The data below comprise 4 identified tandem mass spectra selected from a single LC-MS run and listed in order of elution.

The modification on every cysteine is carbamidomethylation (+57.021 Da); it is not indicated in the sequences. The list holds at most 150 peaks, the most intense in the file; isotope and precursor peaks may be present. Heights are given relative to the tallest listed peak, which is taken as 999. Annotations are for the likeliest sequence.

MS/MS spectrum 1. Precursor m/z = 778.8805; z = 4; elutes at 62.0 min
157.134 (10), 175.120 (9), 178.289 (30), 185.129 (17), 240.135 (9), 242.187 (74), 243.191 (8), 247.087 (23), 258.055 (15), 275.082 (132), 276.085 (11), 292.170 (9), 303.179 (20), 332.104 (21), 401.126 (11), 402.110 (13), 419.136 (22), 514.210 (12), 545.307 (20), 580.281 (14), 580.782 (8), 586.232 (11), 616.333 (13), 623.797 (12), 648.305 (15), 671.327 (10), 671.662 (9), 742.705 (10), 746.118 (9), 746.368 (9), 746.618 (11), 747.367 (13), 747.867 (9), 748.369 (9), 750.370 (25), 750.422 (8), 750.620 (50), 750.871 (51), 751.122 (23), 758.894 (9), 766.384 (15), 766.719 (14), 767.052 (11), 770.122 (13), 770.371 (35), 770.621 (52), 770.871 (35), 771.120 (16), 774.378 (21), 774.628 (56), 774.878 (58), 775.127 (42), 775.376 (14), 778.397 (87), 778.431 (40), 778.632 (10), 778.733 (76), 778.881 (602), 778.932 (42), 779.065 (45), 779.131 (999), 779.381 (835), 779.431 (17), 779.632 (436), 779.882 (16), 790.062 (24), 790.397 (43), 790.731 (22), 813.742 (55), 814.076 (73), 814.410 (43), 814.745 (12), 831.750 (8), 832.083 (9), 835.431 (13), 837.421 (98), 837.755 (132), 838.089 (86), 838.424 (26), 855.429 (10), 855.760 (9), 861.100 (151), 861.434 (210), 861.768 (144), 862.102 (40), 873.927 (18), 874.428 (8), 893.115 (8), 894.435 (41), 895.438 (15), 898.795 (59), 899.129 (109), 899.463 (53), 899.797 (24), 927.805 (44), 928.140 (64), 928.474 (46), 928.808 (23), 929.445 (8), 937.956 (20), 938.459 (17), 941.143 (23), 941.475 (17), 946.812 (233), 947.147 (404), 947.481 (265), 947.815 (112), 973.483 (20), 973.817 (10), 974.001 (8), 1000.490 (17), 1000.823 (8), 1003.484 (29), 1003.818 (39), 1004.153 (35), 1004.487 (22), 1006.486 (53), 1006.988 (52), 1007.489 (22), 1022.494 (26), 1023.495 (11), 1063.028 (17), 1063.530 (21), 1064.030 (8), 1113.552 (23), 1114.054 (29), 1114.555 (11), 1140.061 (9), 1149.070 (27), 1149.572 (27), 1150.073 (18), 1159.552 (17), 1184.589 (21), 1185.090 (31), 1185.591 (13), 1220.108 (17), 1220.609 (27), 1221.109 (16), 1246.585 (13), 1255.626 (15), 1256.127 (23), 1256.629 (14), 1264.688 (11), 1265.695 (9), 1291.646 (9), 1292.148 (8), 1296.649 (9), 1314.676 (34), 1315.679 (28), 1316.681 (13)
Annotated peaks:
* 175.120 = y1 +R
* 303.179 = y2 +Q
* 545.307 = y4 +LE
* 747.367 = y6 +SD
* 894.435 = y7 +F
* 1022.494 = y8 +Q
* 1159.552 = y9 +H
* 580.281 = y9++
* 1246.585 = y10 +S
* 623.797 = y10++
* 873.927 = y15++
* 937.956 = y16++ +Q
* 1006.486 = y17++ +H
* 671.327 = y17+++
* 1063.028 = y18++ +L
* 1113.552 = y19++ +T
* 742.705 = y19+++
* 1149.070 = y20++ +A
* 766.384 = y20+++
* 1184.589 = y21++ +A
* 790.062 = y21+++
* 1220.108 = y22++ +A
* 813.742 = y22+++
* 1255.626 = y23++ +A
* 837.421 = y23+++
* 861.100 = y24+++ +A
* 898.795 = y25+++ +L
* 927.805 = y26+++ +S
* 946.812 = y27+++ +G
* 275.082 = b2 +NC
* 332.104 = b3 +G
* 419.136 = b4 +S
* 750.370 = y13-H2O++
* 929.445 = y16-NH3++
* 1140.061 = y20-H2O++
* 258.055 = b2-NH3
* 401.126 = b4-H2O
* 402.110 = b4-NH3
* 514.210 = b5-H2O
* 586.232 = b6-NH3
* 247.087 = a2
* 774.378 = precursor-H2O++++
* 774.628 = precursor-NH3++++
* 778.881 = precursor++++
* 157.134 = internal LA-CO
* 185.129 = internal LA
* 276.085 = b2 isotope
* 580.782 = y9++ isotope
* 671.662 = y17+++ isotope
* 748.369 = y6 isotope
* 766.719 = y20+++ isotope
* 767.052 = y20+++ 2nd isotope
* 774.878 = precursor-NH3++++ isotope
* 775.127 = precursor-NH3++++ 2nd isotope
* 775.376 = precursor-NH3++++ 3rd isotope
* 779.131 = precursor++++ isotope
* 779.381 = precursor++++ 2nd isotope
* 779.632 = precursor++++ 3rd isotope
* 790.397 = y21+++ isotope
* 790.731 = y21+++ 2nd isotope
* 814.076 = y22+++ isotope
* 814.410 = y22+++ 2nd isotope
* 814.745 = y22+++ 3rd isotope
* 837.755 = y23+++ isotope
* 838.089 = y23+++ 2nd isotope
* 838.424 = y23+++ 3rd isotope
* 861.434 = y24+++ isotope
* 861.768 = y24+++ 2nd isotope
* 862.102 = y24+++ 3rd isotope
* 874.428 = y15++ isotope
* 895.438 = y7 isotope
* 899.129 = y25+++ isotope
* 899.463 = y25+++ 2nd isotope
* 899.797 = y25+++ 3rd isotope
* 928.140 = y26+++ isotope
* 928.474 = y26+++ 2nd isotope
* 928.808 = y26+++ 3rd isotope
* 938.459 = y16++ isotope
* 947.147 = y27+++ isotope
* 947.481 = y27+++ 2nd isotope
* 947.815 = y27+++ 3rd isotope
* 1006.988 = y17++ isotope
* 1007.489 = y17++ 2nd isotope
* 1023.495 = y8 isotope
* 1063.530 = y18++ isotope
* 1064.030 = y18++ 2nd isotope
* 1114.054 = y19++ isotope
* 1114.555 = y19++ 2nd isotope
* 1149.572 = y20++ isotope
* 1150.073 = y20++ 2nd isotope
* 1185.090 = y21++ isotope
* 1185.591 = y21++ 2nd isotope
* 1220.609 = y22++ isotope
* 1221.109 = y22++ 2nd isotope
* 1256.127 = y23++ isotope
* 1256.629 = y23++ 2nd isotope
Best hit: NCGSLAAAAATLHQTQSALSHQFSDLEQR, probability 0.99

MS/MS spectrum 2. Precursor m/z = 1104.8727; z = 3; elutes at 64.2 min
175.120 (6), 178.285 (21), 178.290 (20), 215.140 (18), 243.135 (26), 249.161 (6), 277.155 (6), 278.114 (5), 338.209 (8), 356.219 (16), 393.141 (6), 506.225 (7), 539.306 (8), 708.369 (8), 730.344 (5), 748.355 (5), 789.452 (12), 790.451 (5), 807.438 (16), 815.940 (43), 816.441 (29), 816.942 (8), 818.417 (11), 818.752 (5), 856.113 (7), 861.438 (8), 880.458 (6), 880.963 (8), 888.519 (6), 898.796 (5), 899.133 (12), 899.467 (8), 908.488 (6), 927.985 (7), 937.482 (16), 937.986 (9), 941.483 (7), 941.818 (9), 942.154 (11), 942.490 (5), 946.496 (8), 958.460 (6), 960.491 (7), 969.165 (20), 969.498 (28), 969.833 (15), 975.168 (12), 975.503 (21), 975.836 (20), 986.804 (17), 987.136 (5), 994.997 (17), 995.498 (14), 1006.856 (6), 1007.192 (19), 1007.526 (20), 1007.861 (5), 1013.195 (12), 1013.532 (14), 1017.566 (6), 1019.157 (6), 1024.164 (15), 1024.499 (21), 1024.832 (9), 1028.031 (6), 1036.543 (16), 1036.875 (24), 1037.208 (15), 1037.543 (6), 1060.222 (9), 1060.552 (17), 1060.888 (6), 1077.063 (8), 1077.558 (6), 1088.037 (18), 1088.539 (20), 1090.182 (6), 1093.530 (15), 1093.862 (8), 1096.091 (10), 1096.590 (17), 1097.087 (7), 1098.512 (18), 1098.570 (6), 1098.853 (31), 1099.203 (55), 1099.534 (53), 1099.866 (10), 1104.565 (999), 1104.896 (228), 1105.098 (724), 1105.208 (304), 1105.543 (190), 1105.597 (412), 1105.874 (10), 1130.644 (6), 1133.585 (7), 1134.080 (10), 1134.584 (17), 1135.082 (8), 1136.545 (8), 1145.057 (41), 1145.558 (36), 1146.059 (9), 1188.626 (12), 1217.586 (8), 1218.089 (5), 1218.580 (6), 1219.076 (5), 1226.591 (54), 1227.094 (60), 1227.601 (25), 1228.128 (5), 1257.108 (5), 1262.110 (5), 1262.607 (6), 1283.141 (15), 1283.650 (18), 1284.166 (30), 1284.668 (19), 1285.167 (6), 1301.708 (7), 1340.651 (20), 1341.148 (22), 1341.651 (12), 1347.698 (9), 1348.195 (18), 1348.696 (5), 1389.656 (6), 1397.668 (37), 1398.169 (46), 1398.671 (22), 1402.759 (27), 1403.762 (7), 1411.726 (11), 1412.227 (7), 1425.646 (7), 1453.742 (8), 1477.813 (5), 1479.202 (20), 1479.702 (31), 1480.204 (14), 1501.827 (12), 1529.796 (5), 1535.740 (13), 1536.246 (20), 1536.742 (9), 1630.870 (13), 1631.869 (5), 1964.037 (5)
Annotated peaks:
* 175.120 = y1 +R
* 539.306 = y4 +HNL
* 789.452 = y6 +HI
* 888.519 = y7 +V
* 1017.566 = y8 +E
* 1130.644 = y9 +L
* 1630.870 = y14
* 815.940 = y14++
* 880.458 = y15++ +E
* 937.482 = y16++ +N
* 994.997 = y17++ +D
* 1088.037 = y18++ +W
* 1145.057 = y19++ +N
* 1226.591 = y20++ +Y
* 1283.141 = y21++ +I
* 1340.651 = y22++ +D
* 1397.668 = y23++ +N
* 1479.202 = y24++ +Y
* 1535.740 = y25++ +L
* 1024.164 = y25+++
* 243.135 = b2 +EI
* 356.219 = b3 +L
* 748.355 = b6 +YND
* 861.438 = b7 +I
* 1136.545 = y19-NH3++
* 1217.586 = y20-H2O++
* 338.209 = b3-H2O
* 730.344 = b6-H2O
* 215.140 = a2
* 1099.203 = precursor-NH3+++
* 249.161 = internal LY-CO
* 277.155 = internal LY
* 278.114 = internal YN
* 393.141 = internal YND
* 506.225 = internal LYND
* 790.451 = y6 isotope
* 816.441 = y14++ isotope
* 816.942 = y14++ 2nd isotope
* 880.963 = y15++ isotope
* 937.986 = y16++ isotope
* 995.498 = y17++ isotope
* 1024.499 = y25+++ isotope
* 1024.832 = y25+++ 2nd isotope
* 1088.539 = y18++ isotope
* 1099.534 = precursor-NH3+++ isotope
* 1099.866 = precursor-NH3+++ 2nd isotope
* 1145.558 = y19++ isotope
* 1146.059 = y19++ 2nd isotope
* 1218.089 = y20-H2O++ isotope
* 1227.094 = y20++ isotope
* 1227.601 = y20++ 2nd isotope
* 1283.650 = y21++ isotope
* 1341.148 = y22++ isotope
* 1341.651 = y22++ 2nd isotope
* 1398.169 = y23++ isotope
* 1398.671 = y23++ 2nd isotope
* 1479.702 = y24++ isotope
* 1480.204 = y24++ 2nd isotope
* 1536.246 = y25++ isotope
* 1536.742 = y25++ 2nd isotope
* 1631.869 = y14 isotope
Best hit: EILYNDIYNWDNEPSTNTLEVHIHNLR, probability 0.99

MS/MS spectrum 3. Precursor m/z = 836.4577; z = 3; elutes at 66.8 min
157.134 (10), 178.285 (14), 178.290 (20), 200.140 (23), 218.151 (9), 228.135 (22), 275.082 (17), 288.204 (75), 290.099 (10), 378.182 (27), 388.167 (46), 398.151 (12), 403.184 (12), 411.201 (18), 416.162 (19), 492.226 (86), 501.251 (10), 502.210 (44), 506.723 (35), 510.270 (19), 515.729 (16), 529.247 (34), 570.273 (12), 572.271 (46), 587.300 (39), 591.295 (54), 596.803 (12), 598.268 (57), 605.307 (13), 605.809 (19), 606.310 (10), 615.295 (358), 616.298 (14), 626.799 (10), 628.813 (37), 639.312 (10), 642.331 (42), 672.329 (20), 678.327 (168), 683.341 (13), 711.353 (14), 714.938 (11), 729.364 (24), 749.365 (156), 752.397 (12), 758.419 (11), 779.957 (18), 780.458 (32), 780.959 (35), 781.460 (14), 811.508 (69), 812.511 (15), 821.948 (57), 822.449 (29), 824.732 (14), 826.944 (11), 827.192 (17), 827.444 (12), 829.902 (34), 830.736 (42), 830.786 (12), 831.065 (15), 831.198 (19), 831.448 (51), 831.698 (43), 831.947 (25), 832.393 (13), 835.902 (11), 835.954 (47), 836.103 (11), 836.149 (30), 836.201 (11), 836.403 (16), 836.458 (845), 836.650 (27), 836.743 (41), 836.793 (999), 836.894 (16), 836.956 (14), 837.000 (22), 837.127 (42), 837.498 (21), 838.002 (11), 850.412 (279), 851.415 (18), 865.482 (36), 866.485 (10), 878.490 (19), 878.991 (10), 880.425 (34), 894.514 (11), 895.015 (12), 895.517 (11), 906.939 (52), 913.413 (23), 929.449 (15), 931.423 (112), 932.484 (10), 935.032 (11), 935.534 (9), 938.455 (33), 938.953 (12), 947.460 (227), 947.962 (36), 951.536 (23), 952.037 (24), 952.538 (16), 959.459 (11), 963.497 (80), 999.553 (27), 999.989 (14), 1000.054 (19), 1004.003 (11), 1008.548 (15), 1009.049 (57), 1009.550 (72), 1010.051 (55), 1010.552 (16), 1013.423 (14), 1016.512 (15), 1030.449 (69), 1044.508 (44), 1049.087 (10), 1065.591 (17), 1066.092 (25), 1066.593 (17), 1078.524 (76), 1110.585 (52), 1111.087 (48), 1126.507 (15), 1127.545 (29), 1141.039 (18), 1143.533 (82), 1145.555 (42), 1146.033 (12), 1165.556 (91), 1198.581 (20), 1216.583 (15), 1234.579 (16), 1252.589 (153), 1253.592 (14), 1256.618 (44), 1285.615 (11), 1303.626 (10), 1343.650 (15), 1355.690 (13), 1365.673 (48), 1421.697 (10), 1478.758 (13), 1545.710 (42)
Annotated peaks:
* 288.204 = y2 +LR
* 811.508 = y7
* 821.948 = y14++
* 878.490 = y15++ +L
* 935.032 = y16++ +L
* 999.553 = y17++ +E
* 1049.087 = y18++ +V
* 411.201 = b4
* 510.270 = b5 +V
* 639.312 = b6 +E
* 752.397 = b7 +L
* 865.482 = b8 +L
* 1421.697 = b13
* 711.353 = b13++
* 1110.585 = b20++
* 836.458 = precursor+++
* 812.511 = y7 isotope
* 822.449 = y14++ isotope
* 836.793 = precursor+++ isotope
* 866.485 = b8 isotope
* 878.991 = y15++ isotope
* 935.534 = y16++ isotope
* 1000.054 = y17++ isotope
* 1111.087 = b20++ isotope
Best hit: (pyro)-QGNKVELLPENSEFKPIVVDLR, probability 0.90
Probably mixed in: NLCNIPCSALLSSDITASVNCAK/3 at m/z 836.74, with y2 218.151, b2 228.135, y3 378.182, b3 388.167, y4 492.226, b4 502.210, y5 591.295, b5 615.295, y6 678.327, y7 749.365, y8 850.412, y9 963.497, b9 1030.449, y10 1078.524, b10 1143.533, y11 1165.556, y12 1252.589, b11 1256.618, b12 1343.650, y13 1365.673, y14 1478.758, b14 1545.710

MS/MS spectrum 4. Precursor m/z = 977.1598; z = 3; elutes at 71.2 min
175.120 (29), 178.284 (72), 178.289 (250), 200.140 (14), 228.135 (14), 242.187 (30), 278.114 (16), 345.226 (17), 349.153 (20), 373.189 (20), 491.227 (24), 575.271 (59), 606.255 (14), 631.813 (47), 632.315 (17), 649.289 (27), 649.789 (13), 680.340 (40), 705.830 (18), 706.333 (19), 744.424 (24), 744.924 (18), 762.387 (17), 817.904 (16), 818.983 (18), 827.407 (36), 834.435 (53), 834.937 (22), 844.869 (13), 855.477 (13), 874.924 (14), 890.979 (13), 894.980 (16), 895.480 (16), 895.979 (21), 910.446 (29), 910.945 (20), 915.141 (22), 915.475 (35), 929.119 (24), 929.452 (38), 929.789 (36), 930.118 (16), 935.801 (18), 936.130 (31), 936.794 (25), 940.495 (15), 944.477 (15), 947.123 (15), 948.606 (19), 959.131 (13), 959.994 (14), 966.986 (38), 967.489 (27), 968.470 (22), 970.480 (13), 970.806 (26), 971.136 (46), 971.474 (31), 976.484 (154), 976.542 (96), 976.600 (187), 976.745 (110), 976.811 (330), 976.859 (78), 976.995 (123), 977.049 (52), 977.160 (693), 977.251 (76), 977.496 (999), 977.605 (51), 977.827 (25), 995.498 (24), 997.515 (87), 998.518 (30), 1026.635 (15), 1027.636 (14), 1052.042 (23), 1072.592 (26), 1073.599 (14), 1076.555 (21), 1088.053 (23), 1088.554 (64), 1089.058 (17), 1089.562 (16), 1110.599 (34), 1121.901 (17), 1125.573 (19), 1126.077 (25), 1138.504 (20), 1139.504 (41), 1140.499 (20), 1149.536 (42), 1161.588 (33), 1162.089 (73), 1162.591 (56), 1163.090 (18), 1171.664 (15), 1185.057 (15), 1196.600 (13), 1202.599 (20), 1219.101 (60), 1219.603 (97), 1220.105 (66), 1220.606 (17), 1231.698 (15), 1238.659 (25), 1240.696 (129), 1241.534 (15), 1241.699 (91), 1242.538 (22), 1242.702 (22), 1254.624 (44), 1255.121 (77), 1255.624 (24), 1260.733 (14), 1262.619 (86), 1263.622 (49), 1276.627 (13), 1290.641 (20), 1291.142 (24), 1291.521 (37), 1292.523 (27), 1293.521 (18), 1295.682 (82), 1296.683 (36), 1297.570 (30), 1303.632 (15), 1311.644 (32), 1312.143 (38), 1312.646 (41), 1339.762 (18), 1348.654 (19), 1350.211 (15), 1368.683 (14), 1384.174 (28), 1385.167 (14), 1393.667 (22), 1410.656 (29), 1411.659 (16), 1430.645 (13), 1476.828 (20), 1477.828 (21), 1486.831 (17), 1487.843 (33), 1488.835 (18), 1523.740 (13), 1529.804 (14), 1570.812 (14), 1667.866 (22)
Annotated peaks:
* 175.120 = y1 +R
* 345.226 = y3 +LG
* 680.340 = y6 +GYD
* 827.407 = y7 +F
* 940.495 = y8 +L
* 997.515 = y9 +G
* 1110.599 = y10 +L
* 1238.659 = y12 +GA
* 1295.682 = y13 +G
* 1570.812 = y15 +FQ
* 1667.866 = y16 +P
* 834.435 = y16++
* 890.979 = y17++ +L
* 915.141 = y25+++
* 1149.536 = b10
* 575.271 = b10++
* 1262.619 = b11 +L
* 631.813 = b11++
* 817.904 = b14++ +PFQ
* 874.924 = b16++ +GG
* 910.446 = b17++ +A
* 966.986 = b18++ +L
* 995.498 = b19++ +G
* 1052.042 = b20++ +L
* 1125.573 = b21++ +F
* 977.160 = precursor+++
* 373.189 = internal PFQ
* 632.315 = b11++ isotope
* 834.937 = y16++ isotope
* 910.945 = b17++ isotope
* 915.475 = y25+++ isotope
* 967.489 = b18++ isotope
* 977.496 = precursor+++ isotope
* 977.827 = precursor+++ 2nd isotope
* 998.518 = y9 isotope
* 1126.077 = b21++ isotope
* 1263.622 = b11 isotope
* 1296.683 = y13 isotope
Best hit: ADIRPTHNEDLPFQGGALGLFGYDLGR, probability 0.99

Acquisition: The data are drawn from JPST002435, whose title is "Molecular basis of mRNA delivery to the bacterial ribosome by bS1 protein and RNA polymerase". The analysed material came from Escherichia coli. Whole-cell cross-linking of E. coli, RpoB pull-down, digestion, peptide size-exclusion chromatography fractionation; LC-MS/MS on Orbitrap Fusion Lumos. Experimental condition: fraction: peptide SEC fraction 7. Peptides were produced with trypsin as the protease. Mass spectrometer Orbitrap Fusion Lumos, fragmentation HCD.